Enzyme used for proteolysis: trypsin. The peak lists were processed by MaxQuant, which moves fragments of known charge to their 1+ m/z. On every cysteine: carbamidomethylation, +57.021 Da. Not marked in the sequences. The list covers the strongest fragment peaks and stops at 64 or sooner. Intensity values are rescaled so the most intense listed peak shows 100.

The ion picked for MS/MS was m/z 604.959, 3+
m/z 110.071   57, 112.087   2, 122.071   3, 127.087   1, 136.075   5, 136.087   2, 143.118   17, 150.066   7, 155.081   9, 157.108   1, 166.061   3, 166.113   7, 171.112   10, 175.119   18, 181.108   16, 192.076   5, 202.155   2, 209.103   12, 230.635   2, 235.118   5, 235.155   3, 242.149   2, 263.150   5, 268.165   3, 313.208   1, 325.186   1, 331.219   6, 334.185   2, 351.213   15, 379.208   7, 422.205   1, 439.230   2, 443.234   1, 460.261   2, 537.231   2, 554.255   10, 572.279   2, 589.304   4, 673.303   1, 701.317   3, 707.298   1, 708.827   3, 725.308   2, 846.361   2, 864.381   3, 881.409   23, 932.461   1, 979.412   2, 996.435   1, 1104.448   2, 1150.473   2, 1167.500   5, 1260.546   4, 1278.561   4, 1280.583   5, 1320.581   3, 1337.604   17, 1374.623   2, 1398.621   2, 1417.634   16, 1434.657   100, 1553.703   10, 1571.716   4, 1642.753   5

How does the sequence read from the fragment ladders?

The precursor at m/z 604.959, charge 3+, has a neutral mass of 1811.855 Da.

The y ladder begins at 19.018 (water plus a proton) and is read from the C-terminus:
y1 175.119: +156.101 = R
y2 331.219: +156.100 = R
y3 460.261: +129.042 = E
y4 589.304: +129.043 = E
y6 881.409: +292.105 = possibly E + Y (order not shown)
y7 996.435: +115.026 = D
y9 1167.500: +171.065 = possibly G + N (order not shown)
y10 1280.583: +113.083 = L/I
y11 1337.604: +57.021 = G
y12 1434.657: +97.053 = P
y13 1571.716: +137.059 = H
y14 1642.753: +71.037 = A
Delta mass, final y ion to intact peptide (MH+): 170.11 = possibly A + V, or G + L/I (order not shown)

The b-ion series, read from the N-terminus, with a start of 1.007 (one proton):
b2 171.112: +170.105 = possibly A + V, or G + L/I (order not shown)
b3 242.149: +71.037 = A
b4 379.208: +137.059 = H
b? 932.461: +553.253 = residues not identified by this step

So far the sequence reads <gap 170.105>AHPGL<gap 171.065>D<gap 292.105>EERR, with masses in place of the unread parts. Any L could be I.

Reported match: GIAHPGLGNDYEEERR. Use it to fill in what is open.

170.105: GI, 170.106 by calculation
171.065: GN, 171.064 by calculation
292.105: YE, 292.106 by calculation
Its calculated mass is 1811.855 Da, and the precursor gives 1811.855.

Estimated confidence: 99%
Fragment annotation: immonium H 110.071, immonium R-NH3 112.087, PG-CO internal 127.087, immonium Y 136.075, a2+ 143.118, PG internal 155.081, y1-H2O+ 157.108, y2++ 166.113, b2+ 171.112, y1+ 175.119, AH-CO internal 181.108, AH internal 209.103, y3++ 230.635, HP internal 235.118, b3+ 242.149, PGL internal 268.165, y2-H2O+ 313.208, PGLG internal 325.186, y2+ 331.219, a4+ 351.213, b4+ 379.208, PGLGN internal 439.230, y3-NH3+ 443.234, y3+ 460.261, PGLGND internal 554.255, y4-NH3+ 572.279, y4+ 589.304, y5-NH3+ 701.317, y12-H2O++ 708.827, y6-NH3+ 864.381, y6+ 881.409, b10+ 932.461, y7-NH3+ 979.412, y7+ 996.435, y9-NH3+ 1150.473, y9+ 1167.500, y10+ 1280.583, y11-NH3+ 1320.581, y11+ 1337.604, y12-NH3+ 1417.634, y12+ 1434.657, y13-H2O+ 1553.703, y13+ 1571.716, y14+ 1642.753